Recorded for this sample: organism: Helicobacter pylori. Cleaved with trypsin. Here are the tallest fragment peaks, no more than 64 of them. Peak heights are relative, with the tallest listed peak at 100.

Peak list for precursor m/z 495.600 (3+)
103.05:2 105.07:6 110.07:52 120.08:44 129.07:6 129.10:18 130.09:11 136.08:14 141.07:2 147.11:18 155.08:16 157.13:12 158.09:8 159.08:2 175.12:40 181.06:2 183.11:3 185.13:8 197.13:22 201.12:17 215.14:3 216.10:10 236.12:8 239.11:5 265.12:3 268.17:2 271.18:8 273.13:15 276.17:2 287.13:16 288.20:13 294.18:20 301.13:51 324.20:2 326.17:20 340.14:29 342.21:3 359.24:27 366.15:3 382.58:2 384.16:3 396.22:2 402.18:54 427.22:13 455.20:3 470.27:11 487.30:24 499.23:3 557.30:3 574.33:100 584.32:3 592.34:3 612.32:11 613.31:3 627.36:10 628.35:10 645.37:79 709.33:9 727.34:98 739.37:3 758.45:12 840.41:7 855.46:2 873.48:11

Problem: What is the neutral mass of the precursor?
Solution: Multiplying (m/z − 1.00728) by 3 gives a neutral mass of 1483.778 Da.

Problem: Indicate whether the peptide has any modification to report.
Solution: No.

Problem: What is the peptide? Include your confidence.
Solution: HYTPLDIASQAIR, 99%

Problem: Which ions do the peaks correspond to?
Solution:
110.07	imm H
136.08	imm Y
141.07	internal AS-H2O
157.13	internal IA-CO
158.09	y1-NH3
159.08	internal AS
175.12	y1
185.13	internal IA
216.10	internal SQ
265.12	internal YT
271.18	y2-NH3
273.13	a2
287.13	internal ASQ
288.20	y2
301.13	b2
326.17	internal PLD
342.21	y3-NH3
359.24	y3
384.16	b3-H2O
402.18	b3
427.22	internal TPLD
470.27	y4-NH3
487.30	y4
499.23	b4
557.30	y5-NH3
574.33	y5
584.32	y11-NH3^2+
612.32	b5
628.35	y6-NH3
645.37	y6
709.33	b6-H2O
727.34	b6
758.45	y7
873.48	y8

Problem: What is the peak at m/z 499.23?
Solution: m/z 499.23 represents b4, namely the first 4 residues (HYTP), charge 1+.